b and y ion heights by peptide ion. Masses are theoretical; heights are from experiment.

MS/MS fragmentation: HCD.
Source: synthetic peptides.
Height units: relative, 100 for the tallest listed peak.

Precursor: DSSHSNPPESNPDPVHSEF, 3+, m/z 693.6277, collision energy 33
{166.086, 64%} [y1];
{203.066, 6%} [b2];
{314.620, 6%} [b6 2+];
{358.174, 7%} [y6 2+];
{363.146, 19%} [b7 2+];
{411.672, 11%} [b8 2+];
{427.157, 15%} [b4];
{464.214, 35%} [y8 2+];
{476.194, 7%} [b9 2+];
{514.189, 18%} [b5];
{519.220, 57%} [y4];
{521.235, 5%} [y9 2+];
{618.288, 5%} [y5];
{628.232, 100%} [b6];
{715.341, 71%} [y6];
{725.285, 30%} [b7];
{830.368, 14%} [y7];
{927.421, 41%} [y8];
{951.380, 13%} [b9];
{1152.455, 7%} [b11]

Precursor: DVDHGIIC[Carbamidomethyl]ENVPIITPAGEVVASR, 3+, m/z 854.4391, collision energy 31
{175.119, 9%} [y1];
{443.243, 31%} [y9 2+];
{493.767, 9%} [y10 2+];
{524.210, 6%} [b5];
{531.325, 8%} [y5];
{577.251, 7%} [b10 2+];
{626.785, 23%} [b11 2+];
{637.294, 22%} [b6];
{655.377, 17%} [y13 2+];
{660.367, 4%} [y6];
{717.389, 13%} [y7];
{750.378, 30%} [b7];
{788.426, 9%} [y8];
{885.479, 100%} [y9];
{910.409, 8%} [b8];
{986.527, 44%} [y10];
{1039.451, 12%} [b9];
{1099.611, 24%} [y11];
{1153.494, 36%} [b10];
{1212.695, 6%} [y12];
{1252.563, 53%} [b11];
{1309.747, 53%} [y13];
{1462.699, 6%} [b13]

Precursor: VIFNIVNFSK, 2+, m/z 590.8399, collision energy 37
{147.113, 18%} [y1];
{213.160, 91%} [b2];
{234.145, 45%} [y2];
{360.228, 6%} [b3];
{381.213, 50%} [y3];
{474.271, 21%} [b4];
{495.256, 100%} [y4];
{587.355, 1%} [b5];
{594.325, 88%} [y5];
{707.409, 40%} [y6];
{821.452, 50%} [y7];
{968.520, 74%} [y8];
{1081.604, 7%} [y9]

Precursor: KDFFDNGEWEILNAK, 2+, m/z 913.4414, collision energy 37
{147.113, 64%} [y1];
{218.150, 93%} [y2];
{244.129, 58%} [b2];
{332.193, 100%} [y3];
{391.198, 43%} [b3];
{445.277, 83%} [y4];
{538.266, 21%} [b4];
{558.361, 36%} [y5];
{570.243, 5%} [b9 2+];
{634.765, 5%} [b10 2+];
{653.293, 36%} [b5];
{687.404, 21%} [y6];
{767.336, 9%} [b6];
{824.357, 8%} [b7];
{840.389, 3%} [b14 2+];
{873.483, 19%} [y7];
{953.400, 39%} [b8];
{1002.525, 4%} [y8];
{1059.547, 16%} [y9];
{1139.479, 34%} [b9];
{1173.590, 9%} [y10];
{1268.522, 54%} [b10];
{1288.617, 10%} [y11];
{1381.606, 19%} [b11];
{1435.685, 4%} [y12]

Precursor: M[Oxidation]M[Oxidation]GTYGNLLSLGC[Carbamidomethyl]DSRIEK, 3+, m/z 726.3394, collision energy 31
{147.113, 25%} [y1];
{276.155, 4%} [y2];
{295.078, 28%} [b2];
{316.690, 6%} [y5 2+];
{352.100, 3%} [b3];
{389.239, 4%} [y3];
{453.147, 10%} [b4];
{454.219, 5%} [y7 2+];
{482.729, 20%} [y8 2+];
{539.271, 20%} [y9 2+];
{545.341, 4%} [y4];
{582.788, 32%} [y10 2+];
{616.211, 6%} [b5];
{632.373, 31%} [y5];
{639.330, 25%} [y11 2+];
{673.232, 8%} [b6];
{695.872, 11%} [y12 2+];
{747.400, 13%} [y6];
{752.893, 12%} [y13 2+];
{781.404, 55%} [y14 2+];
{787.275, 50%} [b7];
{862.935, 43%} [y15 2+];
{900.359, 27%} [b8];
{907.430, 23%} [y7];
{913.459, 21%} [y16 2+];
{941.970, 77%} [y17 2+];
{964.452, 100%} [y8];
{1013.443, 4%} [b9];
{1015.488, 13%} [y18 2+];
{1077.536, 35%} [y9];
{1164.568, 87%} [y10];
{1277.652, 17%} [y11];
{1561.800, 3%} [y14]